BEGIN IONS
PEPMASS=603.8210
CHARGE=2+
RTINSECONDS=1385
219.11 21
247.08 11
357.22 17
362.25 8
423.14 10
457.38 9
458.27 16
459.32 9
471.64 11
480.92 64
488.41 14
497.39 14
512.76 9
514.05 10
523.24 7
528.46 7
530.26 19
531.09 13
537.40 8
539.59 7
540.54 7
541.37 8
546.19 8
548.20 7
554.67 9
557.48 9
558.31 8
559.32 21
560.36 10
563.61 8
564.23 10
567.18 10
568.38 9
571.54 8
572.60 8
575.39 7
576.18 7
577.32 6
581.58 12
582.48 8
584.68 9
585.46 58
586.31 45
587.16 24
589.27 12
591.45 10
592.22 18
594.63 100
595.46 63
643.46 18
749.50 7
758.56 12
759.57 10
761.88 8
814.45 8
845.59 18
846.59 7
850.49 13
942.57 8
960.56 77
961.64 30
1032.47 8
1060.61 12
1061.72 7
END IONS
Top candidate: FVDSDGKTPLK (confidence 0.99)
Modified residues: none
Calculated mass: 1205.6292 Da
Mass error: -1.5 ppm
Explained intensity: 44%
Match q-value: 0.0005
Precursor neutral mass: 1205.627 Da
Stretches of unproven order: F1-V2, G6-K7, P9-L10
Identified fragments: 594.63 is p-H2O 2+ | 960.56 is y9 | 480.92 is y9 2+ | 961.64 is y9 13C | 219.11 is a2 | 643.46 is y6 | 845.59 is y8 | 357.22 is y3 | 458.27 is y4 | 850.49 is b8 | 1060.61 is b10 | 758.56 is y7 | 247.08 is b2 | 564.23 is b5 | 546.19 is b5-H2O | 362.25 is b3 | 942.57 is y9-H2O | 749.50 is b7 | 846.59 is y8 13C | 1061.72 is b10 13C

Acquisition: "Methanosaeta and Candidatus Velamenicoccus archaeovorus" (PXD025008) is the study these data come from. Experimental condition: run type: fraction series; organism: Methanosaeta and Candidatus Velamenicoccus archaeovorus (enrichment culture); material: cells; medium: methanogenic medium with limonene as carbon source; fraction: gel slice 02. Protease for the digest: trypsin. Run on LTQ Orbitrap Velos, fragmented with CID. Fragment masses are of low resolution, good to about 0.5 m/z.